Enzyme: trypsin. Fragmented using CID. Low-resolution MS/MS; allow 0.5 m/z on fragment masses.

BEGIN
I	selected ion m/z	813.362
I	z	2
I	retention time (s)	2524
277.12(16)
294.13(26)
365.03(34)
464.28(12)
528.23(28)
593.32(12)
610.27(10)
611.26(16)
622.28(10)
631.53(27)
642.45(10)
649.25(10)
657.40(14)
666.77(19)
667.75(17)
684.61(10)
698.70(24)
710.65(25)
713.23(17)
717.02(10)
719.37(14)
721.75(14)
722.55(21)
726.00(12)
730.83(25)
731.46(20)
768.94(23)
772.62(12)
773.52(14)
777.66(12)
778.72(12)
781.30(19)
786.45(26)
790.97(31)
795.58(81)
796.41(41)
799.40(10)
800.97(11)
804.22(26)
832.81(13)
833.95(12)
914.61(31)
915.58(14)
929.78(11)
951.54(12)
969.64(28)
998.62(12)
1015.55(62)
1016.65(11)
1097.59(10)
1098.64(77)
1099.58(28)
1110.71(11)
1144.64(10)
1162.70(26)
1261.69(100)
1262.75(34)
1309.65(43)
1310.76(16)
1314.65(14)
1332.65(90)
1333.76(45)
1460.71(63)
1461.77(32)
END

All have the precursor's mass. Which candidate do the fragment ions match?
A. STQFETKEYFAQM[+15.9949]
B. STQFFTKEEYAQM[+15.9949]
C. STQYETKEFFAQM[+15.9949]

B

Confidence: secure, 99%
Peaks accounted for: 1261.69 -> b10+ | 1332.65 -> b11+ | 1098.64 -> b9+ | 1460.71 -> b12+ | 1015.55 -> y8+ | 1333.76 -> b11+ isotope | 1309.65 -> y10+ | 1262.75 -> b10+ isotope | 365.03 -> y3+ | 1461.77 -> b12+ isotope | 914.61 -> y7+ | 1099.58 -> b9+ isotope | 528.23 -> y4+ | 969.64 -> b8+ | 631.53 -> b10++ | 294.13 -> y2+ | 786.45 -> y6+ | 1162.70 -> y9+ | 1310.76 -> y10+ isotope | 277.12 -> y2-NH3+ | 611.26 -> b5+ | 1314.65 -> b11-H2O+ | 657.40 -> y5+ | 915.58 -> y7+ isotope | 719.37 -> y11++ | 593.32 -> b5-H2O+ | 464.28 -> b4+ | 951.54 -> b8-H2O+ | 1016.65 -> y8+ isotope | 1144.64 -> y9-H2O+